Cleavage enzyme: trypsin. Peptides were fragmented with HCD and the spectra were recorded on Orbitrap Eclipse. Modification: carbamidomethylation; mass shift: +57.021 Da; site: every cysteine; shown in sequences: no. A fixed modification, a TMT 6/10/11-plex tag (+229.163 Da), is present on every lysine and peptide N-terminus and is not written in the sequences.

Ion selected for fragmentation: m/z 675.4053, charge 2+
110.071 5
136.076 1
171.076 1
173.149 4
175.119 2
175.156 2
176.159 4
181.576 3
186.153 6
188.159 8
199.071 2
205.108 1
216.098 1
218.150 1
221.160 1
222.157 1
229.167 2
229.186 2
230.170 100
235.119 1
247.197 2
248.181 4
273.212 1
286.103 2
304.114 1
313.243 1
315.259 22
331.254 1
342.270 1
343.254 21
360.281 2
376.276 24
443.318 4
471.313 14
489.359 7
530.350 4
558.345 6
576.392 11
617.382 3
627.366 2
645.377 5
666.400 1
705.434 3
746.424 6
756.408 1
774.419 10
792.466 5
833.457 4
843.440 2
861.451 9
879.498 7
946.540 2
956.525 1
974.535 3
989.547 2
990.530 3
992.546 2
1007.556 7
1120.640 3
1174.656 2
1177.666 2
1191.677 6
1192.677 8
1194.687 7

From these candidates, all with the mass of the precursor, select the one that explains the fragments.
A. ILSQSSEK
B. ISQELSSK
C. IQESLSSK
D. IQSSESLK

Option D. Matched fragment ions of the b and y series: 4 for A, 6 for B, 6 for C and 14 for D.

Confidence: fairly high
Also possible: LQSSESLK (very low)
Matched peaks (top candidate):
216.098	int. QS
230.170	cleaved tag
286.103	int. SSE-H2O
304.114	int. SSE
315.259	a1
343.254	b1
376.276	y1
443.318	a2
471.313	b2
489.359	y2
530.350	a3
558.345	b3
576.392	y3
617.382	a4
627.366	b4-H2O
645.377	b4
666.400	parent-H2O++
705.434	y4
746.424	a5
756.408	b5-H2O
774.419	b5
792.466	y5
833.457	a6
843.440	b6-H2O
861.451	b6
879.498	y6
946.540	a7
956.525	b7-H2O
974.535	b7
989.547	y7-H2O
990.530	y7-NH3
1007.556	y7